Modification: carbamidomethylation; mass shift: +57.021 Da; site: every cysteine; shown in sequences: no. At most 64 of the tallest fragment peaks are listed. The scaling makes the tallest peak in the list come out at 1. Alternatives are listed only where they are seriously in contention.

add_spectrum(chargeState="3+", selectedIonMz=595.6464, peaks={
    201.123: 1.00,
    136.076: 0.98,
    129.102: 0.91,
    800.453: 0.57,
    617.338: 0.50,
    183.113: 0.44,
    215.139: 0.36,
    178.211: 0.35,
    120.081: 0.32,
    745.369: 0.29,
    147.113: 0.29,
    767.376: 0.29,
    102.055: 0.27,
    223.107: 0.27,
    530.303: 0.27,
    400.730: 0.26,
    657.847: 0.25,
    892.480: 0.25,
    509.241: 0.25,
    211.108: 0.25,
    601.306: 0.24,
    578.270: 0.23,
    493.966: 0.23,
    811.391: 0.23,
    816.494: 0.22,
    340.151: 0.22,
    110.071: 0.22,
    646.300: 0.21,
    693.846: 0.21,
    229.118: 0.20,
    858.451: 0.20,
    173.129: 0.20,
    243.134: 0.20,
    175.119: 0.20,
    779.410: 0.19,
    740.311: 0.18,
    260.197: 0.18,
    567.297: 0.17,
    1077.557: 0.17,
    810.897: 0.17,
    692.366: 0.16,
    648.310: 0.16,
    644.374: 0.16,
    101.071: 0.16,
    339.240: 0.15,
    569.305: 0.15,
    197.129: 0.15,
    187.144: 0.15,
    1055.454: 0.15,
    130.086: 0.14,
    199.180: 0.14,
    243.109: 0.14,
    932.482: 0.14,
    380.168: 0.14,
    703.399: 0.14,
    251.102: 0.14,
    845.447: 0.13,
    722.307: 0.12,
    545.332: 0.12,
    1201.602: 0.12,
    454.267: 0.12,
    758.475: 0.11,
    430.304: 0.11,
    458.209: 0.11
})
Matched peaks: 201.123 a2, 129.102 y1-H2O, 745.369 y6, 147.113 y1, 102.055 a1, 657.847 y11²⁺, 509.241 y4, 211.108 b2-H2O, 601.306 y10²⁺, 811.391 b14-NH3²⁺, 340.151 b3-H2O, 110.071 imm. H, 646.300 y5, 229.118 b2, 858.451 y7, 101.071 imm. Q, 569.305 y10-CH4SO²⁺, 130.086 y1-NH3, 1201.602 y10
Sequence: EVEILTNQIVHSM(+15.99)QK
Assignment confidence: very strong, 99%
Theoretical neutral mass: 1783.9138 Da
Intensity explained: 36%
Bonds covered: 8 of 14
Precursor neutral mass: 1783.917 Da

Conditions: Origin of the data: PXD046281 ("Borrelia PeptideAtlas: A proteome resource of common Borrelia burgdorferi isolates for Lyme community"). Organism(s): Borreliella burgdorferi. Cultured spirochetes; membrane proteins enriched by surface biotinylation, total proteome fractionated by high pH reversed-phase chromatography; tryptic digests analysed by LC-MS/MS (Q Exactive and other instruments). Conditions of this sample: run type: fraction series; strain: B31-5A4; extract: total proteome, high pH reversed-phase fractionation; fraction: fraction 5.